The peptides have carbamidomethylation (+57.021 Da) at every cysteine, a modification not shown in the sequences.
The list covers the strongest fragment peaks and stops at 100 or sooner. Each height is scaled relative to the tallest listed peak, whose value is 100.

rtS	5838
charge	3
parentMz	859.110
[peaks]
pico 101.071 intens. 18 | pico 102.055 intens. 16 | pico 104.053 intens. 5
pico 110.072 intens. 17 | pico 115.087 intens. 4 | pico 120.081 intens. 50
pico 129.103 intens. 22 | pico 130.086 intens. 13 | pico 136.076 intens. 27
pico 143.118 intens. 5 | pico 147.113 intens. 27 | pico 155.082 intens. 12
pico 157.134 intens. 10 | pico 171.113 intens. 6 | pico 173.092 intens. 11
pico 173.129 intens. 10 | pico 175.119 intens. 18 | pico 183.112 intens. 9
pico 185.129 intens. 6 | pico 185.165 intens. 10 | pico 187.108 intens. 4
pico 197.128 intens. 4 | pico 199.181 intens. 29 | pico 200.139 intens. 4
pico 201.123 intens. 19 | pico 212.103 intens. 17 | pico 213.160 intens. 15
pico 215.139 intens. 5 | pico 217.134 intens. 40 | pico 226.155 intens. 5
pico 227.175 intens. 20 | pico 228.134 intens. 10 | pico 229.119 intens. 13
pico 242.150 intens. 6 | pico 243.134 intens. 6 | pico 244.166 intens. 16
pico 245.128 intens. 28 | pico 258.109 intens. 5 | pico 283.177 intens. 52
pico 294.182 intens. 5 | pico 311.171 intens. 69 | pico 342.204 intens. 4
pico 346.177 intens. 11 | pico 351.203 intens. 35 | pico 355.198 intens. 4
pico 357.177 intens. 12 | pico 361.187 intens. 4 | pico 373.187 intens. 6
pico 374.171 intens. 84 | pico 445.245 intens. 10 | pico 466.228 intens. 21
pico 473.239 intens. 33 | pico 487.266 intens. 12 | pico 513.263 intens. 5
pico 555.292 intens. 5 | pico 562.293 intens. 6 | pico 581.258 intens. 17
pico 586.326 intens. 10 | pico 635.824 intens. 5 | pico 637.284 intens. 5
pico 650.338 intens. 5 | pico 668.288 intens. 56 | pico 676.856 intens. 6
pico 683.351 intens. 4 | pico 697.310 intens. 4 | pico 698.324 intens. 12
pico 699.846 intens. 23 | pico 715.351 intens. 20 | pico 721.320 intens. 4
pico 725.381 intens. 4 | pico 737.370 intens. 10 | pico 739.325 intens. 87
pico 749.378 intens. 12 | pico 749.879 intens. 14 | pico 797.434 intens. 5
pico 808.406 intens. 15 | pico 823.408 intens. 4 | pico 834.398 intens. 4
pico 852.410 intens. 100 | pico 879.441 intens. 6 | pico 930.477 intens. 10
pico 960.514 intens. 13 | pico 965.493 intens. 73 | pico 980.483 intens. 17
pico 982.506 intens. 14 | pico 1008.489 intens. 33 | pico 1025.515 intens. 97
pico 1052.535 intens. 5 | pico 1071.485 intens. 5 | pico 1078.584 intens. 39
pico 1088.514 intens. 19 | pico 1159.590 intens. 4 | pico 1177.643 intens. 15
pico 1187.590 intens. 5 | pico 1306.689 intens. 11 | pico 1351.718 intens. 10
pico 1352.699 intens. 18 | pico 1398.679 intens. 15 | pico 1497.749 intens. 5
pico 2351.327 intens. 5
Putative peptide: GPGVPFQRGQ[Deamidated]PFEVLIIASDDGFK (0.70); or GPGVPFQ[Deamidated]RGQPFEVLIIASDDGFK (0.25)
Too few site-determining ions to place the modification firmly.
Source protein: Galectin-7 (LGALS7, P47929)
Taxon: Homo sapiens
Observed mass: 2574.308 Da
Peaks accounted for, taking the likeliest candidate: 101.07 is immonium Q, 102.06 is immonium E, 120.08 is immonium F, 129.10 is y1-H2O, 130.09 is y1-NH3, 147.11 is y1, 155.08 is b2, 157.13 is int IA-CO, 185.13 is int IA, 185.17 is int VL-CO, 197.13 is int VP, 199.18 is int LI-CO, 201.12 is int EV-CO, 212.10 is b3, 213.16 is int VL, 217.13 is int PF-CO, 227.18 is int LI, 229.12 is int EV, 245.13 is int PF, 283.18 is a4, 294.18 is y2, 311.17 is b4, 342.20 is int EVL, 351.20 is y3, 373.19 is int PFQ, 374.17 is int Q[Deamidated]PF, 466.23 is y4, 473.24 is int PFEV, 513.26 is b10++, 555.29 is b6, 581.26 is y5, 586.33 is int PFEVL, 668.29 is y6, 683.35 is b7, 699.85 is b13++, 715.35 is int PFQRGQ[Deamidated], 721.32 is y7-H2O, 739.33 is y7, 749.38 is b14++, 749.88 is b14++ isotope, 834.40 is y8-H2O, 852.41 is y8, 879.44 is b9-NH3, 965.49 is y9, 1008.49 is b10-NH3, 1025.52 is b10, 1078.58 is y10, 1177.64 is y11, 1306.69 is y12, 1398.68 is b13, 1497.75 is b14

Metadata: Species sampled: Homo sapiens. The sample: material: saliva; clinical group: healthy; fraction: 5. enzyme=trypsin. Fragmentation was done with HCD.